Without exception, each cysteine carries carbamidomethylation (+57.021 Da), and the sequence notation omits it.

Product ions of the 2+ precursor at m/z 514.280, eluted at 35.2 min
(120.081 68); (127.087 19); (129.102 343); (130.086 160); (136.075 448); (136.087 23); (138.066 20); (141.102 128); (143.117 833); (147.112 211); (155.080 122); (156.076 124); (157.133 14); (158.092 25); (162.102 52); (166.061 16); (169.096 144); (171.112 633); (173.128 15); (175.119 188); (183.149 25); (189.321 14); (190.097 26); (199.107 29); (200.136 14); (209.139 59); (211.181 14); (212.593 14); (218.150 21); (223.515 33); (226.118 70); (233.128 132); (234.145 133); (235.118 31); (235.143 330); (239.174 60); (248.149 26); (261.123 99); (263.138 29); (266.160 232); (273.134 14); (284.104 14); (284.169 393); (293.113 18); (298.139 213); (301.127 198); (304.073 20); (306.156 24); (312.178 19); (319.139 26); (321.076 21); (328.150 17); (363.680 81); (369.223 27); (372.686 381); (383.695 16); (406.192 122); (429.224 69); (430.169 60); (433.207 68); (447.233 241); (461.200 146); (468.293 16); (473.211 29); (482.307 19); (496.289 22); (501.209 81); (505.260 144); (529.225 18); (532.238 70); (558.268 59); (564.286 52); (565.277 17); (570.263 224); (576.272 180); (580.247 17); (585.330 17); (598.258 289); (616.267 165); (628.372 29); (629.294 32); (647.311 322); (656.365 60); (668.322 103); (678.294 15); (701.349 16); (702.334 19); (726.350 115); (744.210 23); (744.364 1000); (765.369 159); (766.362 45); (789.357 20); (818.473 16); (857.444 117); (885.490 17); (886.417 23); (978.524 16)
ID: GLLPAEYHK [high]
Modified residues: none
Calculated mass: 1026.5498 Da
Explained intensity: 67%
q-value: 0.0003
Protein: RRP12-like protein (Rrp12, Q6P5B0)
Taxon: Mus musculus
Peak identities: 129.102 is y1-H2O, 130.086 is y1-NH3, 136.075 is immonium Y, 141.102 is PA-CO internal, 143.117 is a2, 147.112 is y1, 169.096 is PA internal, 171.112 is b2, 266.160 is y2-H2O, 273.134 is YH-CO internal, 284.169 is y2, 293.113 is EY internal, 298.139 is PAE internal, 301.127 is YH internal, 363.680 is y6-H2O++, 372.686 is y6++, 429.224 is y7++, 430.169 is EYH internal, 447.233 is y3, 461.200 is PAEY internal, 501.209 is AEYH internal, 558.268 is y4-H2O, 576.272 is y4, 598.258 is PAEYH internal, 629.294 is y5-H2O, 647.311 is y5, 726.350 is y6-H2O, 744.364 is y6, 857.444 is y7

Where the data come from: The sample originates from Mus musculus. Conditions of this sample: material: male germ cells; fraction: fraction 2. Protease for the digest: trypsin. Spectra were recorded on Q Exactive HF using HCD fragmentation.